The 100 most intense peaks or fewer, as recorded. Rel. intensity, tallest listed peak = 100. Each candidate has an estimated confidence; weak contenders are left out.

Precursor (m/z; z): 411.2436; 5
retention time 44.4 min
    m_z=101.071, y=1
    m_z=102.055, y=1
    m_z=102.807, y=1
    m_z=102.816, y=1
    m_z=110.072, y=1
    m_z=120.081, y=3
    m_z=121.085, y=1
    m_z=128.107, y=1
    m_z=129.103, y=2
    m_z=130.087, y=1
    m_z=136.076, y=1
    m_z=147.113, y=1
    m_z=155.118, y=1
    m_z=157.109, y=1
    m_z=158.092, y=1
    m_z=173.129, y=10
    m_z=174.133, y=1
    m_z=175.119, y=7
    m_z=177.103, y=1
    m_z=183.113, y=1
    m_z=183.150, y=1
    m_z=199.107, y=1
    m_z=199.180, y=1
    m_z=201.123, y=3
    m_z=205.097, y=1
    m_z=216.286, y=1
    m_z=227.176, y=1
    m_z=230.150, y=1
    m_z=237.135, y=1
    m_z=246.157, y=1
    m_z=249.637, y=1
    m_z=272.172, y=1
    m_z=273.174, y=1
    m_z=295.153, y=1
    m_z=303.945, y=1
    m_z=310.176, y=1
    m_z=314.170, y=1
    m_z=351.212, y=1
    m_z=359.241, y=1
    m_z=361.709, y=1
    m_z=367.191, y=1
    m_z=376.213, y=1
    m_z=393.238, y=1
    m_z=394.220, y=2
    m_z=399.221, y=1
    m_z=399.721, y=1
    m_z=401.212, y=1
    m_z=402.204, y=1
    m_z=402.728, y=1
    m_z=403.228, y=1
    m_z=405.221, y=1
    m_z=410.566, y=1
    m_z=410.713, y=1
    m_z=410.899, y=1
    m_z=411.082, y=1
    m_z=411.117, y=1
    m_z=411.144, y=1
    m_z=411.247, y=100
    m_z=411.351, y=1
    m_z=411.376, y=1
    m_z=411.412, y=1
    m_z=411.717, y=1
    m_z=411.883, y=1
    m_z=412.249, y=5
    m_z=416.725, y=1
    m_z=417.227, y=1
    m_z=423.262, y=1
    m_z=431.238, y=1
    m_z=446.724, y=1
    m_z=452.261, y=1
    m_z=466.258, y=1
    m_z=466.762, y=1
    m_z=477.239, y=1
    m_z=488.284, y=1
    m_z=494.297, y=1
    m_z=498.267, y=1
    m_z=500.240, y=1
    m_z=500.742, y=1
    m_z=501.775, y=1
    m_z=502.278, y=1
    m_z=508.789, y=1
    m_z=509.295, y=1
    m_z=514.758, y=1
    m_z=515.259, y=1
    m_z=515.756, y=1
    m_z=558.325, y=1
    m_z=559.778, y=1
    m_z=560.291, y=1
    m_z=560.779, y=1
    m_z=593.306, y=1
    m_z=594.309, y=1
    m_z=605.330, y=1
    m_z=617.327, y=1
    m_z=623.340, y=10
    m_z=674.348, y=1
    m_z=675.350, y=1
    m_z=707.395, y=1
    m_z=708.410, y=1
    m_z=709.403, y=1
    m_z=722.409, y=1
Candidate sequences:
1. KVSHHSGVVALTKPIPEPR: 0.90
PTMs: none
Elemental formula: C92H154N28O25
Monoisotopic mass: 2051.1640 Da
Error: +8.6 ppm
Share of listed intensity explained: 8%
Protein match: Isoform C of Fibulin-1 (Fbln1, Q08879-2)
Residues: 636-654
Species: Mus musculus
Peak identities: 175.119 y1 | 272.172 y2 | 401.212 y3 | 498.267 y4 | 249.637 y4^2 | 708.410 y6 | 452.261 b4 | 367.191 b7^2 | 416.725 b8^2 | 466.258 b9^2 | 501.775 b10^2 | 558.325 b11^2 | 157.109 y1-18 | 158.092 y1-17 | 102.055 immonium E | 110.072 immonium H | 273.174 y2 13C | 417.227 b8^2 13C | 466.762 b9^2 13C | 502.278 b10^2 13C
Probable co-eluting peptide: TVEALYK (2+), giving 147.113 y1 | 201.123 b2 | 310.176 y2 | 423.262 y3 | 494.297 y4 | 623.340 y5 | 722.409 y6

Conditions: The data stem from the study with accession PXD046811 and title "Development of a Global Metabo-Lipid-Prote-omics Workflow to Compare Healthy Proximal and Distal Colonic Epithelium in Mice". The sample analysed here came from Mus musculus. Conditions of this sample: genotype: wild type; health: healthy. The sample was digested using trypsin. Instrument: Q Exactive HF-X, HCD.